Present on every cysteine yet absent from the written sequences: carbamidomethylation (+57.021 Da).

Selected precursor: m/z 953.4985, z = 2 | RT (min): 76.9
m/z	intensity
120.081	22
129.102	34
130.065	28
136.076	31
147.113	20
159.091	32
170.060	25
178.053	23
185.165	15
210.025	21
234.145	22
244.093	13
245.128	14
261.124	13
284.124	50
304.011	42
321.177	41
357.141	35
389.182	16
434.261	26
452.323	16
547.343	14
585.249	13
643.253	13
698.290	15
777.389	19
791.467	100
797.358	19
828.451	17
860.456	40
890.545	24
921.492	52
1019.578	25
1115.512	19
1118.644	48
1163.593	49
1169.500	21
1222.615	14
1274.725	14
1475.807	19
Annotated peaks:
mz,ion
147.11,y1
234.15,y2
321.18,y3
434.26,y4
547.34,y5
791.47,y7
1019.58,y9
1118.64,y10
1274.73,y12
1475.81,y15
860.46,y17++
1115.51,b11
129.10,y1-H2O
828.45,y17-CH4SO++
921.49,precursor-CH4SO++
245.13,int. PF
120.08,imm(F)
159.09,imm(W)
Best match: WPM[Oxidation]GGSGVVEVPFLLSSK (99%)
Calculated mass: 1904.9706 Da; Intensity explained: 52%; Bond coverage: 11 of 17; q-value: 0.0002; Observed mass: 1904.982 Da; Stretches of unproven order: P2-M3, G4-S6, G7-V8, E10-V11, P12-F13

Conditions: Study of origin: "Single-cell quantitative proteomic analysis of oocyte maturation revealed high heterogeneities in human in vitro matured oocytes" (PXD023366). Organism: Homo sapiens. The sample: material: oocyte (single cell); time: germinal vesicle stage; treatment: none (immature). Proteolysis was carried out with trypsin. These are HCD spectra acquired on Q Exactive HF.